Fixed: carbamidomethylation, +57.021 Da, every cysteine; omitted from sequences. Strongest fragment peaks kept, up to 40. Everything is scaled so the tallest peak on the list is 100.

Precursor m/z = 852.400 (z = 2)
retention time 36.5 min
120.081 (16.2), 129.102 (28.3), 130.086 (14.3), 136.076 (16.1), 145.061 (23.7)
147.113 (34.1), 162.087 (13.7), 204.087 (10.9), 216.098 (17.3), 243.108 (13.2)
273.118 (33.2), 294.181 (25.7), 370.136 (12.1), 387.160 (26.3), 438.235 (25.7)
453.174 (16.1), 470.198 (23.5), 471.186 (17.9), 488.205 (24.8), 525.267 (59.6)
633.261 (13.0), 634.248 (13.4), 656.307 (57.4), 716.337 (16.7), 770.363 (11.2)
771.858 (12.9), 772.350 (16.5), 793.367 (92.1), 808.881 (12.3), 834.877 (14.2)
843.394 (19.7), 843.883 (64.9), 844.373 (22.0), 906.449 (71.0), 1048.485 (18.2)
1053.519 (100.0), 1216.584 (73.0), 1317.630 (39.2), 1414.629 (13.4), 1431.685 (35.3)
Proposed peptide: SGQNTYFLHMSGSFK
Conf.: confident, 99%
Competing matches: nothing close
Modifications: none; Matched intensity: 90%; Bonds covered: 13 of 14; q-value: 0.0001; Source protein: Acetyl-CoA carboxylase (PSYICH_LOCUS350, A0A9P0CJ11); Position in protein: 760-774; Measured neutral mass: 1702.785 Da; Order not shown by the fragments: G12-S13
Fragment matches:
120.081 (16.2) Imm-F, 129.102 (28.3) y1-H2O, 130.086 (14.3) y1-NH3, 136.076 (16.1) Imm-Y, 145.061 (23.7) b2
147.113 (34.1) y1, 162.087 (13.7) ?, 204.087 (10.9) ?, 216.098 (17.3) int NT, 243.108 (13.2) int QN
273.118 (33.2) b3, 294.181 (25.7) y2, 370.136 (12.1) b4-NH3, 387.160 (26.3) b4, 438.235 (25.7) y4
453.174 (16.1) ?, 470.198 (23.5) b5-H2O, 471.186 (17.9) b5-NH3, 488.205 (24.8) b5, 525.267 (59.6) y5
633.261 (13.0) b6-H2O, 634.248 (13.4) b6-NH3, 656.307 (57.4) y6, 716.337 (16.7) y12^2, 770.363 (11.2) ?
771.858 (12.9) y13-NH3^2, 772.350 (16.5) ?, 793.367 (92.1) y7, 808.881 (12.3) y14^2, 834.877 (14.2) ?
843.394 (19.7) parent-H2O^2, 843.883 (64.9) parent-NH3^2, 844.373 (22.0) ?, 906.449 (71.0) y8, 1048.485 (18.2) b9
1053.519 (100.0) y9, 1216.584 (73.0) y10, 1317.630 (39.2) y11, 1414.629 (13.4) ?, 1431.685 (35.3) y12

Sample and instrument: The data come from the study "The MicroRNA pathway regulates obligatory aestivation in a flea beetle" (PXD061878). The analysed material came from Psylliodes chrysocephalus. Sample details: material: whole body, adult females (pool of 4). Proteolysis: trypsin. Data were collected with HCD fragmentation on Q Exactive.